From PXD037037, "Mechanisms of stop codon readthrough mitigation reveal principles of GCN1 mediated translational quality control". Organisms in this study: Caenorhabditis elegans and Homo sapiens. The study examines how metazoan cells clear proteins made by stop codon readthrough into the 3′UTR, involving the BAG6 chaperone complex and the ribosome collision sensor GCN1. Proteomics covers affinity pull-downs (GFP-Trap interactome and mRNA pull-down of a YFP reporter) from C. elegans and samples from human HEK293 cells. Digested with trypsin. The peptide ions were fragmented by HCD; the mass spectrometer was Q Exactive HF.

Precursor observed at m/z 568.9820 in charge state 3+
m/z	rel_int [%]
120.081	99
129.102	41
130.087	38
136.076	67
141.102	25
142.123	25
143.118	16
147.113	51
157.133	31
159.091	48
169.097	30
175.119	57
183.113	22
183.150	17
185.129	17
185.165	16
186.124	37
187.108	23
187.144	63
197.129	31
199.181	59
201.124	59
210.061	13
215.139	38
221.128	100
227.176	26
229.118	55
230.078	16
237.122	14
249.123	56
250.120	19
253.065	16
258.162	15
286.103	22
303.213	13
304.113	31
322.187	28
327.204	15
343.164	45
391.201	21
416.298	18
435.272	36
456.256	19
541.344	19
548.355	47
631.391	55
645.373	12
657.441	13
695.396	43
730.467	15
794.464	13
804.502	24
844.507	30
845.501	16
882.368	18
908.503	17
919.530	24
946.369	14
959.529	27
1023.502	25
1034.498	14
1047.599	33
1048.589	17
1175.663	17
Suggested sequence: ITSDLQQDFQLLRK (99%)
Modifications: none
Monoisotopic mass: 1703.9206 Da
Mass error: +2.1 ppm
Intensity explained: 28%
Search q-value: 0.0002
Source protein: Tyramine beta-hydroxylase (tbh-1, Q9XTQ6)
Protein positions: 168-181
What each peak is:
mz,ion
120.081,immonium F
129.102,y(1)-H2O
130.087,y(1)-NH3
147.113,y(1)
187.144,a(2)
197.129,b(2)-H2O
215.139,b(2)
286.103,int TSD-H2O
303.213,y(2)
304.113,int TSD
416.298,y(3)
657.441,y(5)
804.502,y(6)
919.530,y(7)
1047.599,y(8)
1175.663,y(9)